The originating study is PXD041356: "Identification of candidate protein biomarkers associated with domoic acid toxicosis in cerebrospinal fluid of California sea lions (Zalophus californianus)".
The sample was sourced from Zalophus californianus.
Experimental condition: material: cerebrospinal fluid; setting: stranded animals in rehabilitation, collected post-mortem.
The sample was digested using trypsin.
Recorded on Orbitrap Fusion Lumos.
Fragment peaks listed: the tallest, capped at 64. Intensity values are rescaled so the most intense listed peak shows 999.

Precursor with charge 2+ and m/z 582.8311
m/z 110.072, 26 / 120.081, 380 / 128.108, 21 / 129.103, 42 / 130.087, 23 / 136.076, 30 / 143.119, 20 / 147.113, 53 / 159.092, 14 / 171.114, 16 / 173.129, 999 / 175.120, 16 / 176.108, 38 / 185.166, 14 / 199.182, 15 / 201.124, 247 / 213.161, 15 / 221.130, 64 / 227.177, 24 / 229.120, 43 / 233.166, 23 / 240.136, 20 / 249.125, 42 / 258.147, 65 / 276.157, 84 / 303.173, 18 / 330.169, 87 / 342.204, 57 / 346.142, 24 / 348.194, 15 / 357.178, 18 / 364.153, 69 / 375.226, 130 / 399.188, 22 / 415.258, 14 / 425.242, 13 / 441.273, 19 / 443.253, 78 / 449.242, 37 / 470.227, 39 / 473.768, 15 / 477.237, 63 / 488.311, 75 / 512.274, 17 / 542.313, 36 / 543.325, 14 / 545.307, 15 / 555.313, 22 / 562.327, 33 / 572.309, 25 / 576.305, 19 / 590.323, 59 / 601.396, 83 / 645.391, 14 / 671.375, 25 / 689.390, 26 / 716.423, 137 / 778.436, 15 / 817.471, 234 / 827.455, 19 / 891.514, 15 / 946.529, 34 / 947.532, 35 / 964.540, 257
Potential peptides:
* SLFTDLLVEK (firm)
Modified residues: none
Molecular formula: C54H89N11O17
Monoisotopic mass: 1163.6438 Da
Backbone bonds with an ion: 8 of 9
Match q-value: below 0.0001
Order not shown by the fragments: S1-L2
Identified fragments:
ion	m/z
imm(F)	120.081
y1-H2O	129.103
y1-NH3	130.087
y1	147.113
a2	173.129
internal-LV-CO	185.166
internal-LL-CO	199.182
b2	201.124
internal-LV	213.161
internal-FT-CO	221.130
internal-LL	227.177
internal-DL	229.120
internal-FT	249.125
y2-H2O	258.147
y2	276.157
internal-TDL	330.169
internal-DLL	342.204
internal-FTD-H2O	346.142
b3	348.194
internal-FTD	364.153
y3	375.226
internal-DLLV	441.273
internal-TDLL	443.253
b4	449.242
y8-H2O^2	473.768
internal-LFTD	477.237
y4	488.311
y5	601.396
y6	716.423
y7	817.471
y8-H2O	946.529
y8-H2O+i	947.532
y8	964.540